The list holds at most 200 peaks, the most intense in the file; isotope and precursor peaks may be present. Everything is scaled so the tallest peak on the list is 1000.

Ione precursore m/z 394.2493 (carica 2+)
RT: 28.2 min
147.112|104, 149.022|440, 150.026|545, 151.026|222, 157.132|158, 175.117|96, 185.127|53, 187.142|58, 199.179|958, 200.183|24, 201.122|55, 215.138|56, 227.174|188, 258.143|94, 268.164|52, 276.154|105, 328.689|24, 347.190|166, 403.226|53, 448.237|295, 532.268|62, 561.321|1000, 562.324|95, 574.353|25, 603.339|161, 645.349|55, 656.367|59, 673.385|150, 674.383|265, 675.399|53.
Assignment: LLITAQ(deam)K
Probability correct: 95%
Elemental formula: C36H66N8O11
Error: -1.3 ppm
Explained intensity: 55%
Precursor neutral mass: 786.484 Da
What each peak is: 147.112 = y_1+ | 187.142 = internal IT-CO | 199.179 = a_2+ | 200.183 = a_2+ isotope | 215.138 = internal IT | 227.174 = b_2+ | 258.143 = y_2-H2O+ | 276.154 = y_2+ | 347.190 = y_3+ | 448.237 = y_4+ | 561.321 = y_5+ | 562.324 = y_5+ isotope

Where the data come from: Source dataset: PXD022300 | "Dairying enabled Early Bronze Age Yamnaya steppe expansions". Sample details: organism: Homo sapiens; material: dental calculus (ancient). Proteolysis was carried out with trypsin. The instrument in this experiment was Q Exactive HF.